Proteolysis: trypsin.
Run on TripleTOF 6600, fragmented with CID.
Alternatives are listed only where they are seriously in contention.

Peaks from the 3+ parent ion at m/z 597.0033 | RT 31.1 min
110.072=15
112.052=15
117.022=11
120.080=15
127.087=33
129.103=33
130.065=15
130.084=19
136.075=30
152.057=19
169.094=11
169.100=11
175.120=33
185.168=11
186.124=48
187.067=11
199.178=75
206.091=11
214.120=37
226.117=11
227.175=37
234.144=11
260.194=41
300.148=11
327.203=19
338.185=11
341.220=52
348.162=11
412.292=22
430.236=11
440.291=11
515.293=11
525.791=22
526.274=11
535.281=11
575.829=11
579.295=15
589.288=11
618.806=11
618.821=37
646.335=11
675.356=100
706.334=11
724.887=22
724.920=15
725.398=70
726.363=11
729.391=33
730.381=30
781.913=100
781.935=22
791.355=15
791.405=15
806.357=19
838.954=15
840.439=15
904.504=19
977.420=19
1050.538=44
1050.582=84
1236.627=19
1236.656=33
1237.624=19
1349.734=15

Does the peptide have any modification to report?
No, nothing to report.

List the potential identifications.
IINVIGEPIDHRGDIK (99%)

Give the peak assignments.
immonium H 110.072 | y1-H2O 129.103 | internal NV-CO 186.124 | a2 199.178 | internal NV 214.120 | b2 227.175 | y2 260.194 | internal INV 327.203 | b3 341.220 | a4 412.292 | b4 440.291 | y9^2 525.791 | y11^2 618.821 | y12^2 675.356 | y13^2 724.887 | y6 725.398 | y14^2 781.913 | y7 840.439 | y9 1050.582 | y11 1236.627 | y11 iso1 1237.624 | y12 1349.734

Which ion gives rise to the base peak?
The signal at m/z 675.356 is annotated y12^2: the last 12 residues (IGEPIDHRGDIK), charge 2+.

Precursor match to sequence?
theoretical_mz=597.0037; error=-0.7 ppm.

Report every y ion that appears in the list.
y2, y6, y7, y9, y11, y12, y13 and y14.

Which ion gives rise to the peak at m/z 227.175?
The annotation at m/z 227.175 is b2, which stands for the first 2 residues (II), charge 1+.